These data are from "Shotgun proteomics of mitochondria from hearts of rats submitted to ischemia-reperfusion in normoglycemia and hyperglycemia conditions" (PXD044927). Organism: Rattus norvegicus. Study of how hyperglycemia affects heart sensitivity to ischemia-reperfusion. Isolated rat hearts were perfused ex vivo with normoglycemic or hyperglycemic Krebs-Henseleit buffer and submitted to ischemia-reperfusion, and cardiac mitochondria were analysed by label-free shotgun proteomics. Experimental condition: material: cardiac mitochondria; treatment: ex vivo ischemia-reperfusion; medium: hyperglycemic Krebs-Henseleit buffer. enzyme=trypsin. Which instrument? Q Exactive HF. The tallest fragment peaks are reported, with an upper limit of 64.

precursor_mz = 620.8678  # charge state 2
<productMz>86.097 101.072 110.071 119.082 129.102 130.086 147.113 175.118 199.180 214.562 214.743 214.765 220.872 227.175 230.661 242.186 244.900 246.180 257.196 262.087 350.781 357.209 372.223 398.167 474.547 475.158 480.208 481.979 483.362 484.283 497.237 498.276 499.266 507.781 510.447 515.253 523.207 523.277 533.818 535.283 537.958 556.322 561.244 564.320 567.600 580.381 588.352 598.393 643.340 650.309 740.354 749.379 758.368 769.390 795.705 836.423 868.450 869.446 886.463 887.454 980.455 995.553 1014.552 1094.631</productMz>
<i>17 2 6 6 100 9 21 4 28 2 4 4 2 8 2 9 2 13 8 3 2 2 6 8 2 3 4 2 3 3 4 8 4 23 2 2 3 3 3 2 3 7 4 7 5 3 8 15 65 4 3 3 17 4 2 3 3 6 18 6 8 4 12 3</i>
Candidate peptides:
- LLKKDPGNEVK 99%
PTMs: none; Molecular formula: C55H97N15O17; Theoretical neutral mass: 1239.7187 Da; Share of listed intensity explained: 77%; Cleavages seen: 7 of 10; Protein: Enoyl-CoA delta isomerase 2 (Eci2, Q5XIC0); Protein positions: 50-60; Species: Rattus norvegicus; Neutral mass: 1239.721 Da; Residues the ladder does not order: P6-E9
Matched peaks:
* 147.113 = y1
* 246.180 = y2
* 643.340 = y6
* 758.368 = y7
* 886.463 = y8
* 1014.552 = y9
* 507.781 = y9^2+
* 564.320 = y10^2+
* 227.175 = b2
* 483.362 = b4
* 598.393 = b5
* 995.553 = b9
* 498.276 = b9^2+
* 1094.631 = b10
* 129.102 = y1-H2O
* 130.086 = y1-NH3
* 357.209 = y3-H2O
* 740.354 = y7-H2O
* 868.450 = y8-H2O
* 869.446 = y8-NH3
* 499.266 = y9-NH3^2+
* 580.381 = b5-H2O
* 199.180 = a2
* 242.186 = internal LK
* 257.196 = internal KK
* 372.223 = internal KKD
* 398.167 = internal PGNE
* 497.237 = internal PGNEV
* 86.097 = immonium L/I